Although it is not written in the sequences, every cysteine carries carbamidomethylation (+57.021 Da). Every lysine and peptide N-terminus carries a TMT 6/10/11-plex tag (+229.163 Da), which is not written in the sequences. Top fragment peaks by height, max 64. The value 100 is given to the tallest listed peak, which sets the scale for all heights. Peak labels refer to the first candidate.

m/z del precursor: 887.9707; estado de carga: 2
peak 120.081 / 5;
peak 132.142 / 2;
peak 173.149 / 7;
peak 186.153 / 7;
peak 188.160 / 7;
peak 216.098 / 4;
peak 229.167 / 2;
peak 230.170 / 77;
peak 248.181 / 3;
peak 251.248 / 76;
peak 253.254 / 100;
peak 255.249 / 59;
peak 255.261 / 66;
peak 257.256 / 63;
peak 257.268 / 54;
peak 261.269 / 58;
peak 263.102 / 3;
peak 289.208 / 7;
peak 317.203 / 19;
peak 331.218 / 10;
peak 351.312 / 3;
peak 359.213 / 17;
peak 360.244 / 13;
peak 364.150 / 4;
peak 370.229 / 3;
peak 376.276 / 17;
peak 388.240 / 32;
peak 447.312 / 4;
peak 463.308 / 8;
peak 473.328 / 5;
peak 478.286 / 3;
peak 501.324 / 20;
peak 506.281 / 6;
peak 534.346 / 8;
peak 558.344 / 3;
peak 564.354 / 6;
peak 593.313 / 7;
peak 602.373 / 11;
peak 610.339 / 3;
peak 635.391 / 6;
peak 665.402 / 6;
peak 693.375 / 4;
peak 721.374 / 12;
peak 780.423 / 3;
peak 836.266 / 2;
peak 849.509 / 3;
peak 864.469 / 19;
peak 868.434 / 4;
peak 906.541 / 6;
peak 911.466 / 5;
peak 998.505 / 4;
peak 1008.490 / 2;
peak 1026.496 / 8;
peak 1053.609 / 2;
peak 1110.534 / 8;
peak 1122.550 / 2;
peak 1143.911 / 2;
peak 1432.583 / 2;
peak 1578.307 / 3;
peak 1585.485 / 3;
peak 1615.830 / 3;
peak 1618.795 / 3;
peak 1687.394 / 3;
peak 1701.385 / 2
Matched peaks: y1 (376.276) | y2 (463.308) | y3 (564.354) | y4 (665.402) | y5 (780.423) | y6 (911.466) | y7 (1026.496) | b1 (317.203) | b2 (388.240) | b3 (501.324) | b4 (602.373) | b6 (864.469) | b8 (1110.534) | y7-18 (1008.490) | b2-18 (370.229) | a1 (289.208) | a2 (360.244) | a3 (473.328) | int TFD (364.150) | imm(F) (120.081) | intact tag (230.170)
Top hit: SALTFDMDTTSK
Assignment confidence: 0.99
Alternatives: n/a
Modified residues: only the fixed ones; Chemical formula: C71[13C]8H129N15[15N]2O26S; Theoretical neutral mass: 1773.9224 Da; Bonds covered: 11 of 11; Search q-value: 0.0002; Source protein: VWFD domain-containing protein (MGAL_10B092382A, A0A8B6HNF8); Measured neutral mass: 1773.927 Da
Further peaks fit a co-eluting peptide: EFSQFGTITSAK [z=2] - y2 (447.312) | b2 (506.281) | y3 (534.346) | b3 (593.313) | y4 (635.391) | b4 (721.374) | b5 (868.434) | y7 (906.541) | y8 (1053.609)

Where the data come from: Organism of origin: Mytilus galloprovincialis. Sample conditions: material: oocytes; multiplexed conditions: seawater control, DMSO 1.5 M, ethylene glycol 1.5 M, each cryoprotectant with flash freezing or monitored slow freezing; fraction: 6. Enzymatic digestion was performed using trypsin. For these measurements the instrument was LTQ Orbitrap Elite.